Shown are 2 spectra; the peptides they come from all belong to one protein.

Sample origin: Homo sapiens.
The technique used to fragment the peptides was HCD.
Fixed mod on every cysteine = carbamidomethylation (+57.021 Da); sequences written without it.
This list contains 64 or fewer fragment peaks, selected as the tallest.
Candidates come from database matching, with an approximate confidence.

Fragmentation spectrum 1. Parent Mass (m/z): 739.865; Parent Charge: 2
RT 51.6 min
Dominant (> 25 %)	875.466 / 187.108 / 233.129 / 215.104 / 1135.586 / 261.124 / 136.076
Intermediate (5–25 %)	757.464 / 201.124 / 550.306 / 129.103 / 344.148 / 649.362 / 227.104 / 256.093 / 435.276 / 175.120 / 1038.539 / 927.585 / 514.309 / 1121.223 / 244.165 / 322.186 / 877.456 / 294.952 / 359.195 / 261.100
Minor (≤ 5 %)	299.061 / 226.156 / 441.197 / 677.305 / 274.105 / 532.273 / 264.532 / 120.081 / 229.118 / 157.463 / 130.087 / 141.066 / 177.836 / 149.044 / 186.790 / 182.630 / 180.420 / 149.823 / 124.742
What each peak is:
  175.120 y1 +R
  322.186 y2 +F
  435.276 y3 +I
  550.306 y4 +D
  649.362 y5 +V
  875.466 y7 +PE
  1038.539 y8 +Y
  1135.586 y9 +P
  215.104 b2 +DV
  344.148 b3 +E
  441.197 b4 +P
  187.108 a2
  201.124 internal-VE-CO
  227.104 internal-EP
  229.118 internal-VE
  233.129 internal-PY-CO
  261.124 internal-PY
  120.081 imm F
  136.076 imm Y
Call: DVEPYPEVDIFR
Posterior probability: 99%
Next best: -

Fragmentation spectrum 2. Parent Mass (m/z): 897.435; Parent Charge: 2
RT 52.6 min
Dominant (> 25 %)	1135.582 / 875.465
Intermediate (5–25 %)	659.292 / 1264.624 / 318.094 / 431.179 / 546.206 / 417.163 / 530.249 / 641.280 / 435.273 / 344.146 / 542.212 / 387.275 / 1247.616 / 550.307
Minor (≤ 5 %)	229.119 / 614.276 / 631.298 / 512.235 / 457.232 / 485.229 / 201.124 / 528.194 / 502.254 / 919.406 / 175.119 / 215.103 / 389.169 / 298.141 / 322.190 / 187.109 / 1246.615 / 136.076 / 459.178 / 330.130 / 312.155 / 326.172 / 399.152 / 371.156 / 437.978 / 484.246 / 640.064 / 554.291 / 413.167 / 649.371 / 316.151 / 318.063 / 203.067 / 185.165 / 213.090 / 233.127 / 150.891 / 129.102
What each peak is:
  175.119 y1 +R
  322.190 y2 +F
  435.273 y3 +I
  550.307 y4 +D
  649.371 y5 +V
  875.465 y7 +PE
  1135.582 y9 +PY
  1264.624 y10 +E
  201.124 b2 +LS
  316.151 b3 +D
  431.179 b4 +D
  530.249 b5 +V
  659.292 b6 +E
  919.406 b8 +PY
  1246.615 y10-H2O
  298.141 b3-H2O
  413.167 b4-H2O
  512.235 b5-H2O
  641.280 b6-H2O
  502.254 a5
  631.298 a6
  187.109 internal-DV-CO
  203.067 internal-SD
  215.103 internal-DV
  229.119 internal-VE
  318.094 internal-SDD
  326.172 internal-VEP
  330.130 internal-DDV
  344.146 internal-DVE
  417.163 internal-SDDV
  457.232 internal-EVDI
  459.178 internal-DDVE
  136.076 imm Y
Call: LSDDVEPYPEVDIFR
Posterior probability: 99%
Next best: -

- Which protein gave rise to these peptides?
  TBC1 domain family member 9 (TBC1D9, Q6ZT07).

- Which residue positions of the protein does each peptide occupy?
  LSDDVEPYPEVDIFR (758-772), DVEPYPEVDIFR (761-772).

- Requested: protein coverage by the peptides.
  The coverage comes to 15 of 1266 residues, or 1%.